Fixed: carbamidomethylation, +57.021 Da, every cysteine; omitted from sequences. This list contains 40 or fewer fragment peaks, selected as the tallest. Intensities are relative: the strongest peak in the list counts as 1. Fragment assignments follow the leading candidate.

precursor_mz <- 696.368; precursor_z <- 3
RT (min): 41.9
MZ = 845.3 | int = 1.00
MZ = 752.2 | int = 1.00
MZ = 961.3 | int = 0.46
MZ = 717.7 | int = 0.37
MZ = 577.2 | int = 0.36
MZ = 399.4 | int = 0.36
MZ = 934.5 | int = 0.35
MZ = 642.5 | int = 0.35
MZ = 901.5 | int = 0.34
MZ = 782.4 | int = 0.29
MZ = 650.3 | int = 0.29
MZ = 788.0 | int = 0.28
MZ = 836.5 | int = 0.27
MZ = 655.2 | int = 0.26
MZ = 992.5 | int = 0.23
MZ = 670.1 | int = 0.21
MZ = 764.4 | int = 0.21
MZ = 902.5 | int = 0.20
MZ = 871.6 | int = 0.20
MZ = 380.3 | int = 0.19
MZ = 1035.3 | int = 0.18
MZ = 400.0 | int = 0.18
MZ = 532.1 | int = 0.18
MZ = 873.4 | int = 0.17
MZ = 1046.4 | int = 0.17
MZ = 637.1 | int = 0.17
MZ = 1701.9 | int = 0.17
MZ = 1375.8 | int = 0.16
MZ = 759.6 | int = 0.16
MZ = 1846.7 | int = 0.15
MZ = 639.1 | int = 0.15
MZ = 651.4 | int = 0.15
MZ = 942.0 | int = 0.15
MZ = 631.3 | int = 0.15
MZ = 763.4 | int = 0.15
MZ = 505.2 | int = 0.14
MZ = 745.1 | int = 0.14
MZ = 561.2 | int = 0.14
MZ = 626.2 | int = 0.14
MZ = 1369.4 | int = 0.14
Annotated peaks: 845.3 is y15++, 752.2 is y13++, 399.4 is b4, 901.5 is y16++, 380.3 is y6++, 759.6 is y6, 639.1 is y11++, 561.2 is y4
Proposed sequence: NGNIDAILATMTITPEREK
Confidence: weak
Alternative assignments: NGNIDAIIATMTITPEREK (weak)
The I/L forms fit the peaks equally well.
Measured neutral mass: 2086.082 Da

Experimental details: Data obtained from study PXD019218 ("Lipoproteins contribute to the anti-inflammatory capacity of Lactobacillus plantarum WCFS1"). Organism of origin: Lactiplantibacillus plantarum WCFS1. Recorded for this sample: strain: WCFS1; material: culture supernatant proteins; medium: chemically defined medium; extract: TCA precipitation, SDS-PAGE gel slices; genotype: lgt deletion mutant; fraction: gel slice 5. The digestion used trypsin. Setup: LTQ Orbitrap, CID. Fragment masses are of low resolution, good to about 0.5 m/z.